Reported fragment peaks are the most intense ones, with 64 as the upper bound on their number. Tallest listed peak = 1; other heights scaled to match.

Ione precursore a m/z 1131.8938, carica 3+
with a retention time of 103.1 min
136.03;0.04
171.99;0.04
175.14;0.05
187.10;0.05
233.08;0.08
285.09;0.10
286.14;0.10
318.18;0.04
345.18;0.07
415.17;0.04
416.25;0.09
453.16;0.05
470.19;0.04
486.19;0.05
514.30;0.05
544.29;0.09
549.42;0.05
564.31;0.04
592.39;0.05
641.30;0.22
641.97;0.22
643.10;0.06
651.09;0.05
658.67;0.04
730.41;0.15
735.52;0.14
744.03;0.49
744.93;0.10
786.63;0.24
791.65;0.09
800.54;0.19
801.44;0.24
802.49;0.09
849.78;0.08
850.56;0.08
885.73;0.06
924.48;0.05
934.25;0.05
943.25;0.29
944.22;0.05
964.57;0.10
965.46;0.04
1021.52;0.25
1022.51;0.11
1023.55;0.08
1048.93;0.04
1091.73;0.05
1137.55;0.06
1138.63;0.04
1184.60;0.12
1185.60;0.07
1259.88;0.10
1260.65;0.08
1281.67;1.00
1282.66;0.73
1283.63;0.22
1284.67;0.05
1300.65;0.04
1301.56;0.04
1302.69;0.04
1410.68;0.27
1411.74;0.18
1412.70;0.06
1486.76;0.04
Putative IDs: {"NGLGQLGFHVNYEGIVADVEPYGYAWQAGLR": "high"}
Modified residues: none
Monoisotopic mass: 3392.6578 Da
Precursor mass error: +0.5 ppm
Bonds covered: 21 of 30
Precursor neutral mass: 3392.660 Da
Residues whose order the peaks leave open: N1-G2, G4-Q5, L6-H9, V10-N11, E13-G14, V16-A17, G29-L30
Identified fragments: 175.14 is y1, 345.18 is y3, 416.25 is y4, 544.29 is y5, 730.41 is y6, 801.44 is y7, 964.57 is y8, 1021.52 is y9, 1184.60 is y10, 1281.67 is y11, 641.30 is y11^2, 1410.68 is y12, 171.99 is b2, 285.09 is b3, 470.19 is b5, 924.48 is b9, 1137.55 is b11, 1300.65 is b12, 1486.76 is b14, 744.03 is b14^2, 800.54 is b15^2, 885.73 is b17^2, 943.25 is b18^2, 453.16 is b5-NH3, 791.65 is b15-H2O^2, 136.03 is imm. Y, 802.49 is y7+i, 965.46 is y8+i, 1022.51 is y9+i, 1138.63 is b11+i, 1185.60 is y10+i, 1282.66 is y11+i, 1301.56 is b12+i, 1411.74 is y12+i

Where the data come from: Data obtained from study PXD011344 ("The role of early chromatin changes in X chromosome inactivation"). The sample was obtained from Mus musculus. The peptides result from digestion with trypsin. The instrument in this experiment was Orbitrap Fusion; ions were fragmented by HCD. Fragment tolerance: 0.5 m/z.